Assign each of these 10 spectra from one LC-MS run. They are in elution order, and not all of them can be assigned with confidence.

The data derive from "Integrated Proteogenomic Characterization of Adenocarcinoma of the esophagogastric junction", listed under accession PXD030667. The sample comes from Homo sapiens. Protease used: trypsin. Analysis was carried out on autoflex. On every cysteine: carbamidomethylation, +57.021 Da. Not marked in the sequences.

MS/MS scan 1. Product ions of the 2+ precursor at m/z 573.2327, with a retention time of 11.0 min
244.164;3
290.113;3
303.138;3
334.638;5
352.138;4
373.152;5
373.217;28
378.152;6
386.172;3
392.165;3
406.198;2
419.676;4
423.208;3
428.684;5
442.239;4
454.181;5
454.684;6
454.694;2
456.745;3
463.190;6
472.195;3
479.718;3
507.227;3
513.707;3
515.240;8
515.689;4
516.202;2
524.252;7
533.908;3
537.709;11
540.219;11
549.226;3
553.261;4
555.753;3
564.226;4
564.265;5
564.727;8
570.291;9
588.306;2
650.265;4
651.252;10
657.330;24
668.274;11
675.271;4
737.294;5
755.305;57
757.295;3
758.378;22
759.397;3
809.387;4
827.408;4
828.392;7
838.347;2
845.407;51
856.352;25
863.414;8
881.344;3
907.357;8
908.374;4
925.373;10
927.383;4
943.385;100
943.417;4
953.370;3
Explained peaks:
m/z 373.217: y3 +PTR
m/z 540.219: y4 +S[Phospho]
m/z 668.274: y5 +Q
m/z 334.638: y5(2+)
m/z 755.305: y6 +S
m/z 378.152: y6(2+)
m/z 856.352: y7 +T
m/z 428.684: y7(2+)
m/z 943.385: y8 +S
m/z 472.195: y8(2+)
m/z 537.709: y9(2+) +M
m/z 290.113: b3 +AMS
m/z 442.239: y4-H3PO4
m/z 570.291: y5-H3PO4
m/z 650.265: y5-H2O
m/z 651.252: y5-NH3
m/z 657.330: y6-H3PO4
m/z 737.294: y6-H2O
m/z 758.378: y7-H3PO4
m/z 838.347: y7-H2O
m/z 419.676: y7-H2O(2+)
m/z 845.407: y8-H3PO4
m/z 925.373: y8-H2O
m/z 423.208: y8-H3PO4(2+)
m/z 463.190: y8-H2O(2+)
m/z 373.152: b4-H2O
m/z 675.271: b7-H3PO4
m/z 524.252: precursor-H3PO4(2+)
m/z 564.226: precursor-H2O(2+)
m/z 564.727: precursor-NH3(2+)
Sequence: AMSTSQS[Phospho]PTR
Confidence: confident, 99%
Alternative assignments: none
PTMs: phosphorylation on S7
Cleavages seen: 7 of 9
Protein: Zinc finger protein with KRAB and SCAN domains 8 (ZKSCAN8, Q15776)
Order taken from the database: P8-R10

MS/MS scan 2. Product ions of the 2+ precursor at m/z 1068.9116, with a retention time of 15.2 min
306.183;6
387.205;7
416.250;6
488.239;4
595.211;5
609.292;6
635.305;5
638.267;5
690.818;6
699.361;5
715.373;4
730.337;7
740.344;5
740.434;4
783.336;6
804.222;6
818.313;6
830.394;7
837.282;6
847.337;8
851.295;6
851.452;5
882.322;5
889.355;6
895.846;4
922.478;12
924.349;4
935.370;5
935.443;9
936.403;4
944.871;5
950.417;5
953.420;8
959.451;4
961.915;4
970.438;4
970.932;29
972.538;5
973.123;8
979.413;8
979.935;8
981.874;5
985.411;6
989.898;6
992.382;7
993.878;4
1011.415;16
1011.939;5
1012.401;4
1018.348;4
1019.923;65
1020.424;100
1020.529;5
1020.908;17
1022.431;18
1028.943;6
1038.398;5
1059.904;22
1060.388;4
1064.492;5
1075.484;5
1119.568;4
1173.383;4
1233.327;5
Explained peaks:
m/z 387.205: y3 +PDR
m/z 488.239: y4 +T
m/z 715.373: y6 +AR
m/z 959.451: y8 +ED
m/z 638.267: b6
m/z 924.349: b16(2+)
m/z 981.874: b17(2+) +D
m/z 1019.923: precursor-H3PO4(2+)
m/z 1059.904: precursor-H2O(2+)
m/z 1060.388: precursor-NH3(2+)
m/z 1020.424: precursor-H3PO4(2+)+i
Sequence: AS[Phospho]VRGSS[Phospho]EEDEDARTPDR
Confidence: doubtful, 20%
Alternative assignments: ASVRGS[Phospho]S[Phospho]EEDEDARTPDR (doubtful, 20%); AS[Phospho]VRGSSEEDEDART[Phospho]PDR (doubtful, 20%); ASVRGS[Phospho]SEEDEDART[Phospho]PDR (doubtful, 20%)

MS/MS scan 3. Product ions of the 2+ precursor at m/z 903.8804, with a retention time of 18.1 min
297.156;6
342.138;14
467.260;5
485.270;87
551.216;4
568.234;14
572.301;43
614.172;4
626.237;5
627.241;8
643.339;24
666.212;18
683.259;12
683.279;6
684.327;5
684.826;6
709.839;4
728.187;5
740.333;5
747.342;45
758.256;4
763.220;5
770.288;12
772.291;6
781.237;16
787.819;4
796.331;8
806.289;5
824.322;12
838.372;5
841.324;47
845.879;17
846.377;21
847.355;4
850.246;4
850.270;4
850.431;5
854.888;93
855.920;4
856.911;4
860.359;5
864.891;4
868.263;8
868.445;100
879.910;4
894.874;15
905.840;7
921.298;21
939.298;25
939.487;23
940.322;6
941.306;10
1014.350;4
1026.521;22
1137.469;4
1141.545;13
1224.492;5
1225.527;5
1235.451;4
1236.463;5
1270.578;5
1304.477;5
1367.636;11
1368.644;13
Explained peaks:
m/z 485.270: y5
m/z 572.301: y6 +S
m/z 643.339: y7 +A
m/z 868.445: y9 +PQ
m/z 939.487: y10 +A
m/z 1026.521: y11 +S
m/z 1141.545: y12 +D
m/z 1270.578: y13 +E
m/z 1367.636: y14 +P
m/z 684.327: y14(2+)
m/z 796.331: y16(2+) +GS[Phospho]
m/z 860.359: y17(2+) +Q
m/z 666.212: b6
m/z 781.237: b7 +D
m/z 868.263: b8 +S
m/z 939.298: b9 +A
m/z 1235.451: b12 +PQA
m/z 467.260: y5-H2O
m/z 850.431: y9-H2O
m/z 747.342: y16-H3PO4(2+)
m/z 787.819: y16-NH3(2+)
m/z 342.138: b4-H3PO4
m/z 568.234: b6-H3PO4
m/z 683.259: b7-H3PO4
m/z 763.220: b7-H2O
m/z 770.288: b8-H3PO4
m/z 841.324: b9-H3PO4
m/z 921.298: b9-H2O
m/z 1137.469: b12-H3PO4
m/z 1304.477: b13-H2O
m/z 854.888: precursor-H3PO4(2+)
m/z 894.874: precursor-H2O(2+)
m/z 297.156: internal APQ
m/z 684.826: y14(2+)+i
m/z 1236.463: b12+i
m/z 1368.644: y14+i
Sequence: SQGS[Phospho]PEDSAPQASPGPSK
Confidence: confident, 99%
Alternative assignments: none
PTMs: phosphorylation on S4
Cleavages seen: 11 of 17
Protein: GEM-interacting protein (GMIP, Q9P107)
Order taken from the database: G3-S4, P10-Q11, P14-K18

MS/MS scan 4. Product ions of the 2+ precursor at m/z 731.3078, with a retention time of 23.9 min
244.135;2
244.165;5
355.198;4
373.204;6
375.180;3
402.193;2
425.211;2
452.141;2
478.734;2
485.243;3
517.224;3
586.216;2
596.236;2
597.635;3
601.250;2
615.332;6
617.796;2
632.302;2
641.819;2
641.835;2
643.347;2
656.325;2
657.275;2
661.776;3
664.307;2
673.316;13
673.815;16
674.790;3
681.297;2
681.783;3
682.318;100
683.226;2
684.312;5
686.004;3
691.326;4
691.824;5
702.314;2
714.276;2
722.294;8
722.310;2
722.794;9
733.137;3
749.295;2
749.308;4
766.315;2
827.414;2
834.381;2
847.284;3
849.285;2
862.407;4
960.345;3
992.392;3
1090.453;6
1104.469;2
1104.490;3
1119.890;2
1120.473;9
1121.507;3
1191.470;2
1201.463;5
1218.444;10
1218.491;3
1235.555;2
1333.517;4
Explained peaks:
m/z 244.165: y2 +PK
m/z 373.204: y3 +E
m/z 615.332: y5 +LE
m/z 1218.491: y10
m/z 1333.517: y11 +D
m/z 517.224: b5
m/z 847.284: b7 +YS[Phospho]
m/z 1218.444: b10 +LEE
m/z 355.198: y3-H2O
m/z 1201.463: y10-NH3
m/z 749.308: b7-H3PO4
m/z 1120.473: b10-H3PO4
m/z 682.318: precursor-H3PO4(2+)
m/z 722.310: precursor-H2O(2+)
m/z 722.794: precursor-NH3(2+)
Sequence: KDEGSYS[Phospho]LEEPK
Confidence: fairly confident, 90%
Alternative assignments: KDEGS[Phospho]YSLEEPK (doubtful, 5%)
PTMs: phosphorylation on S7
Cleavages seen: 6 of 11
Protein: Syndecan-1 (SDC1, P18827)
Order taken from the database: E3-S5, Y6-S7, L8-E9, P11-K12

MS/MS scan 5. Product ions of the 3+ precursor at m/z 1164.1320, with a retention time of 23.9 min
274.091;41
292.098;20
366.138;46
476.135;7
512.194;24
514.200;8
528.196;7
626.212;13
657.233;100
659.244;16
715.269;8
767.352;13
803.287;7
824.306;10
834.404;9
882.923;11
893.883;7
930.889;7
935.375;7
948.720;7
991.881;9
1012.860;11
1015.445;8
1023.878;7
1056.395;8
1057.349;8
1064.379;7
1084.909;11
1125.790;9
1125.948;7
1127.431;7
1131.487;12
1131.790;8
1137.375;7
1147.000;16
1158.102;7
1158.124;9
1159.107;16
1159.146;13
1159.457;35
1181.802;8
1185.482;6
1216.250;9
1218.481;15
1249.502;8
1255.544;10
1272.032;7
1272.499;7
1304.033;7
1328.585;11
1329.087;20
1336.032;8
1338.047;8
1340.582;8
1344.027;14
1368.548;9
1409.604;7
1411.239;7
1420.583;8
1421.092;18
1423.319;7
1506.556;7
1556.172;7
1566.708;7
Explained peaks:
m/z 930.889: y17(2+)
m/z 1344.027: y24(2+)
m/z 1249.502: b11
m/z 1056.395: b18(2+)
m/z 1084.909: b19(2+) +G
m/z 1158.124: precursor-H2O(3+)
Sequence: IESDTEETQDTS[Phospho]VDHNETGNTGESSVEENEK
Confidence: doubtful, 15%
Alternative assignments: IES[Phospho]DTEETQDTSVDHNETGNTGESSVEENEK (doubtful, 15%); IESDTEETQDTSVDHNETGNTGESS[Phospho]VEENEK (doubtful, 10%); IESDTEETQDTSVDHNETGNTGES[Phospho]SVEENEK (doubtful, 5%)

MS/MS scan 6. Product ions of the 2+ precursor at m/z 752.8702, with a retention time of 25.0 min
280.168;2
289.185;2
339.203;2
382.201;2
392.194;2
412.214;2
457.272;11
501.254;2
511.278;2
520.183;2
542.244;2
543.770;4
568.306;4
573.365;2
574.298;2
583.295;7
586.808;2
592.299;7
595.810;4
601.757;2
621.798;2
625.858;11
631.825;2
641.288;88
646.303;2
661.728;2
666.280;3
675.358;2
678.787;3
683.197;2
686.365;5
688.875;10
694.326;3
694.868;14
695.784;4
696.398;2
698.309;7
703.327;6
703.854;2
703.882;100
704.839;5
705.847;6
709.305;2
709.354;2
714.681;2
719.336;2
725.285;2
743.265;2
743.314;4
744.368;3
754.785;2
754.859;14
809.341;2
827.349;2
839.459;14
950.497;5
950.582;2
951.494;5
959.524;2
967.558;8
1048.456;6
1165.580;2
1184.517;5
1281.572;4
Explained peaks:
m/z 289.185: y3 +AAK
m/z 457.272: y5 +PA
m/z 839.459: y9
m/z 967.558: y10 +K
m/z 625.858: y13(2+) +PSV
m/z 709.354: y14(2+) +S[Phospho]
m/z 666.280: b6
m/z 1048.456: b10
m/z 520.183: b5-H2O
m/z 568.306: b6-H3PO4
m/z 950.497: b10-H3PO4
m/z 703.882: precursor-H3PO4(2+)
m/z 744.368: precursor-NH3(2+)
m/z 951.494: b10-H3PO4+i
Sequence: SS[Phospho]PSVKPAVDPAAAK
Confidence: leaning, 70%
Alternative assignments: S[Phospho]SPSVKPAVDPAAAK (doubtful, 20%)
Protein: Anamorsin (CIAPIN1, Q6FI81)

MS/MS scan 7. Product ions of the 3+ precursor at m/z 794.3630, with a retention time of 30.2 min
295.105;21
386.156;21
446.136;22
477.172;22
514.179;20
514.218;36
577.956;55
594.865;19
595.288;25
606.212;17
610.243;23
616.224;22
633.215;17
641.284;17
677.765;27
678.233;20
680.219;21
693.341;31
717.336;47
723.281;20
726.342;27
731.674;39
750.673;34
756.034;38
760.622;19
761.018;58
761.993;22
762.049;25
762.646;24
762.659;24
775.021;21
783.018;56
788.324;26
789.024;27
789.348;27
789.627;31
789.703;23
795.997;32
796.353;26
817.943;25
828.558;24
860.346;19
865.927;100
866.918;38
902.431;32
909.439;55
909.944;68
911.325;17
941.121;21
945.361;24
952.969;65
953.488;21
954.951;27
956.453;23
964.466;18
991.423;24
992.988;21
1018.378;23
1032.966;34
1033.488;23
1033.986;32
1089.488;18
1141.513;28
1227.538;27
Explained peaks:
m/z 717.336: y13(2+)
m/z 865.927: y16(2+) +PSL
m/z 909.439: y17(2+) +S
m/z 952.969: y18(2+) +S
m/z 1032.966: y19(2+) +C
m/z 477.172: b4
m/z 633.215: b6-H2O
m/z 909.944: y17(2+)+i
Sequence: TSQCSSPSLSASPGS[Phospho]PTRPQIR
Confidence: doubtful, 35%
Alternative assignments: TSQCSSPSLSAS[Phospho]PGSPTRPQIR (doubtful, 15%); TSQCSSPSLSASPGSPT[Phospho]RPQIR (doubtful, 5%)

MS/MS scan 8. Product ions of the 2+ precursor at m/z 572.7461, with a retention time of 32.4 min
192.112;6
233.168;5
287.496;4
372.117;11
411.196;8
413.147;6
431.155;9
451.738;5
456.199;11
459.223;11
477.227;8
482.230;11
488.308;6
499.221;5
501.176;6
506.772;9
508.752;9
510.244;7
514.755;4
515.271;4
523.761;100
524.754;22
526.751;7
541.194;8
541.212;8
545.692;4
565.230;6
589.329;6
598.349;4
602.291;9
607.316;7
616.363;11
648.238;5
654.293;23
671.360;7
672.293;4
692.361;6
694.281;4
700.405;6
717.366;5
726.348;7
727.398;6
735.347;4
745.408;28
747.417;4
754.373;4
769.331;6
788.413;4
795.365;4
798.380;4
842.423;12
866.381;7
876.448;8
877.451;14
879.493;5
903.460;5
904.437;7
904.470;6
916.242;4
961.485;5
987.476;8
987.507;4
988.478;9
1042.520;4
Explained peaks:
m/z 488.308: y4
m/z 616.363: y5 +Q
m/z 745.408: y6 +E
m/z 876.448: y7 +M
m/z 598.349: y5-H2O
m/z 727.398: y6-H2O
m/z 431.155: b4-H3PO4
m/z 672.293: b6-H3PO4
m/z 523.761: precursor-H3PO4(2+)
Sequence: S[Phospho]TMEQLVEK
Confidence: leaning, 80%
Alternative assignments: ST[Phospho]MEQLVEK (doubtful, 15%)
Protein: Myotubularin-related protein 13 (SBF2, Q86WG5)

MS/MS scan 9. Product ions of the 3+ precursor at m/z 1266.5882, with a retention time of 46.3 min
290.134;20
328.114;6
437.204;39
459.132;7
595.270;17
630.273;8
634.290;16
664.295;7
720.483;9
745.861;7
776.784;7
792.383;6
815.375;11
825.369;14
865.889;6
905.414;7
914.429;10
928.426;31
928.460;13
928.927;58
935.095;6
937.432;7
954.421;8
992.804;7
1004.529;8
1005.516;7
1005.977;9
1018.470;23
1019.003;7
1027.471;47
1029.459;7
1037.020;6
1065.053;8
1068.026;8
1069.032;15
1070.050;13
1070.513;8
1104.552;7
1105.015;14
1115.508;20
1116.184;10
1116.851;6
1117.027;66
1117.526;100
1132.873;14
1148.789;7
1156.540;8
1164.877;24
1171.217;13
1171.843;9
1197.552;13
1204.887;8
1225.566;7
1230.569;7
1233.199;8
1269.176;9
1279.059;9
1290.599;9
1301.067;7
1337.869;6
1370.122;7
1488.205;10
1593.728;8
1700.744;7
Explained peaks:
m/z 290.134: y3 +PSS
m/z 437.204: y4 +F
m/z 595.270: y6 +GT
m/z 825.369: y8 +ET
m/z 634.290: b6
m/z 1004.529: b10
m/z 928.426: b18(2+)
m/z 1027.471: b20(2+) +PT
m/z 1018.470: b20-H2O(2+)
m/z 1593.728: b31-NH3(2+)
m/z 928.927: b18(2+)+i
Sequence: VEHPNGTGVLGPHS[Phospho]PPAQPTPGPPDNTLQETGTFPSS
Confidence: tentative, 55%
Alternative assignments: none

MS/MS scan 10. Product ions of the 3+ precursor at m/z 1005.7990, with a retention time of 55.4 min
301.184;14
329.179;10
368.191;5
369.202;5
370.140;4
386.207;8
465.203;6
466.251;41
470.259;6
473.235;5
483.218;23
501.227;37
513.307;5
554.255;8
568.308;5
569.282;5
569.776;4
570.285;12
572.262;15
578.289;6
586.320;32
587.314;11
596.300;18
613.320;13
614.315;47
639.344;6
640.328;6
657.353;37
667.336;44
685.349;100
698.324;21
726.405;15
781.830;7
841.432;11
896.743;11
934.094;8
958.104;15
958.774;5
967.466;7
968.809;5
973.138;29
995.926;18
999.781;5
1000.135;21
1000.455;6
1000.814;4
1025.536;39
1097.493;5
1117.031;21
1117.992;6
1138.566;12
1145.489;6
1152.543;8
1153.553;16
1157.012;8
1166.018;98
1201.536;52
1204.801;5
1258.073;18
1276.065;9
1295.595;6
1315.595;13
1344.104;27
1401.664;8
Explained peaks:
m/z 369.202: y3 +GHR
m/z 466.251: y4 +P
m/z 613.320: y5 +F
m/z 726.405: y6 +L
m/z 841.432: y7 +D
m/z 1138.566: y10 +PAE
m/z 569.776: y10(2+)
m/z 698.324: y12(2+) +PC
m/z 781.830: y13(2+) +S[Phospho]
m/z 995.926: y17(2+)
m/z 1166.018: y20(2+) +PSR
m/z 1201.536: y21(2+) +A
m/z 1258.073: y22(2+) +L
m/z 1315.595: y23(2+) +D
m/z 1344.104: y24(2+) +G
m/z 934.094: y25(3+) +L
m/z 329.179: b4
m/z 386.207: b5 +G
m/z 501.227: b6 +D
m/z 614.315: b7 +L
m/z 685.349: b8 +A
m/z 1025.536: b11 +PSR
m/z 1145.489: b22(2+)
m/z 1117.031: y20-H3PO4(2+)
m/z 1157.012: y20-H2O(2+)
m/z 1152.543: y21-H3PO4(2+)
m/z 368.191: b5-H2O
m/z 483.218: b6-H2O
m/z 596.300: b7-H2O
m/z 667.336: b8-H2O
m/z 301.184: a4
m/z 473.235: a6
m/z 586.320: a7
m/z 657.353: a8
m/z 973.138: precursor-H3PO4(3+)
m/z 999.781: precursor-H2O(3+)
m/z 1000.135: precursor-NH3(3+)
Sequence: GSALGDLAPSRPPSFS[Phospho]PCPAEDLFPGHR
Confidence: fairly confident, 85%
Alternative assignments: GSALGDLAPSRPPS[Phospho]FSPCPAEDLFPGHR (doubtful, 15%)
PTMs: phosphorylation on S16
Cleavages seen: 15 of 27
Protein: Leucine-rich repeat and calponin homology domain-containing protein 4 (LRCH4, O75427)
Order taken from the database: G1-A3, P9-R11, P12-F15, P17-C18, P19-E21, G26-R28